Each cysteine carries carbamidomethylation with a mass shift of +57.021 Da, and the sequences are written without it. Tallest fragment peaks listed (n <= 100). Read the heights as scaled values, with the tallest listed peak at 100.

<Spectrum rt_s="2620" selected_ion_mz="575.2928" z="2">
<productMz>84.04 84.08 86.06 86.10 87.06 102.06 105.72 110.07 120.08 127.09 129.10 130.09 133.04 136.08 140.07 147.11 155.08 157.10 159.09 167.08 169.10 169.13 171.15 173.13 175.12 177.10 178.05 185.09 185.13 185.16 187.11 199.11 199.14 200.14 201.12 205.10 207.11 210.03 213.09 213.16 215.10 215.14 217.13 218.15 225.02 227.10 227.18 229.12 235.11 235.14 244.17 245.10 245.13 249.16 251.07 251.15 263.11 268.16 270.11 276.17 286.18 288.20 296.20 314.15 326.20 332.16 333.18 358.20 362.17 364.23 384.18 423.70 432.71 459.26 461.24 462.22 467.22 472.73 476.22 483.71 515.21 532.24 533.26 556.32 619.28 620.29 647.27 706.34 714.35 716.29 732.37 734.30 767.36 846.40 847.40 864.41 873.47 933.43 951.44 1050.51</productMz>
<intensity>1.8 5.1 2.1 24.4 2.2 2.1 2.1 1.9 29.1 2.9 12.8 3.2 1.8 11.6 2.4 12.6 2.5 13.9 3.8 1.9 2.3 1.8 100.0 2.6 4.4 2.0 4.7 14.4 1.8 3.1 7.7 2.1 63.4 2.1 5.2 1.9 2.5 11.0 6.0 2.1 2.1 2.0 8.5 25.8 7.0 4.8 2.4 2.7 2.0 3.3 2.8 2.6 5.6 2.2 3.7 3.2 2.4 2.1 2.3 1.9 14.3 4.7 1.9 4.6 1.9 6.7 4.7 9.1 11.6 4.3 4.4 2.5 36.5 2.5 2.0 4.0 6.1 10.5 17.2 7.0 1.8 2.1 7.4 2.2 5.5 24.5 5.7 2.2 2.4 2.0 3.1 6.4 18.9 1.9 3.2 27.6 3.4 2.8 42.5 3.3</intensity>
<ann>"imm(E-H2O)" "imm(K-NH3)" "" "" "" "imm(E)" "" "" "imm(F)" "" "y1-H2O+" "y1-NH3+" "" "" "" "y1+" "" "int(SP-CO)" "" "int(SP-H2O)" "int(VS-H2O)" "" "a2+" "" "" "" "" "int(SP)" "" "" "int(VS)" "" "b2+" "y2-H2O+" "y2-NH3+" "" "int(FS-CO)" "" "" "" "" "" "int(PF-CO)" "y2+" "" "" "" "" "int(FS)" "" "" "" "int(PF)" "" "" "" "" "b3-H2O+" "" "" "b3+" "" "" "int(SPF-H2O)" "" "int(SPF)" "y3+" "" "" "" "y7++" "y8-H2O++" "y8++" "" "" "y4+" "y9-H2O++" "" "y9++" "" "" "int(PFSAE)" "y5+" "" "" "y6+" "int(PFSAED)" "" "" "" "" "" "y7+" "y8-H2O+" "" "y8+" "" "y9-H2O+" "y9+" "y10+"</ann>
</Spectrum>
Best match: VVSPFSAEDAK
Estimated confidence: 99%
Chemical formula: C51H80N12O18
Calculated mass: 1148.5714 Da
Mass error: -0.3 ppm
Cleavages seen: 10 of 10
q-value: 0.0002
Observed mass: 1148.571 Da
Residues whose order the peaks leave open: none

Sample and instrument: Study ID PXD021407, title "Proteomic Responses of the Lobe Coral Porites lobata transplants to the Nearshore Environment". The sample is from Porites lobata. Recorded for this sample: material: coral fragment; extract: host S9 post-mitochondrial protein fraction, tryptic digest. Digestion: trypsin. Fragmentation was carried out by HCD, with Q Exactive as the instrument.